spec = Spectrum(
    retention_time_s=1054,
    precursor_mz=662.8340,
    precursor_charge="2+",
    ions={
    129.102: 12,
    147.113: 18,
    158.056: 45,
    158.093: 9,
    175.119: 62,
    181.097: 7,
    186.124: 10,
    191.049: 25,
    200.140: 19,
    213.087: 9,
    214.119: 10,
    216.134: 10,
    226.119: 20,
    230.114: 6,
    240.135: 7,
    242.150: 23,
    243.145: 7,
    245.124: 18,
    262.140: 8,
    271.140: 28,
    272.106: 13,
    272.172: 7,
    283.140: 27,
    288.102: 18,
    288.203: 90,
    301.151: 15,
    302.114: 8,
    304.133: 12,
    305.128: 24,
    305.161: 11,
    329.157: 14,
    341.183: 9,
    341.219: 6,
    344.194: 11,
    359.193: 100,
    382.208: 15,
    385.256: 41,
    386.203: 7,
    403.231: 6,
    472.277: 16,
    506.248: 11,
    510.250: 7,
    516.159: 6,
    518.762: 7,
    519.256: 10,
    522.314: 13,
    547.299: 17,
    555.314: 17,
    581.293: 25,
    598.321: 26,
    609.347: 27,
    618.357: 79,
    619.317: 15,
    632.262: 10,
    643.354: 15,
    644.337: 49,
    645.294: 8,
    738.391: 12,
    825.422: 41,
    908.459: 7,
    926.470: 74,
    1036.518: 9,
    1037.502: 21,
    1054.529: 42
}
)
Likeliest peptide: [Carbamyl]-NIQTSESHPLR, probability 99%
Molecular formula: C54H89N19O20 | Theoretical neutral mass: 1323.6531 Da | Precursor mass error: +0.2 ppm | Intensity explained: 43% | Bond coverage: 10 of 10 | Protein match: Receptor-type tyrosine-protein phosphatase eta (PTPRJ, Q12913) | Protein's organism: Homo sapiens | Measured neutral mass: 1323.653 Da | Residues the ladder does not order: none
Fragment assignments:
  158.056 b1
  158.093 y1-NH3
  175.119 y1
  230.114 int. QT
  242.150 int. IQ
  243.145 a2
  271.140 b2
  288.203 y2
  385.256 y3
  518.762 y9-H2O++
  519.256 y9-NH3++
  522.314 y4
  609.347 y5
  738.391 y6
  825.422 y7
  908.459 y8-H2O
  926.470 y8
  1036.518 y9-H2O
  1037.502 y9-NH3
  1054.529 y9

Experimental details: This sample is of Homo sapiens origin. The sample: clinical group: histologically normal; time: adult; material: monocytes; extract: basic reversed-phase peptide fractionation; method: basic reversed-phase fractionation, LTQ Orbitrap Elite; fraction: 27. The sample was digested using trypsin. The fragments were produced by HCD.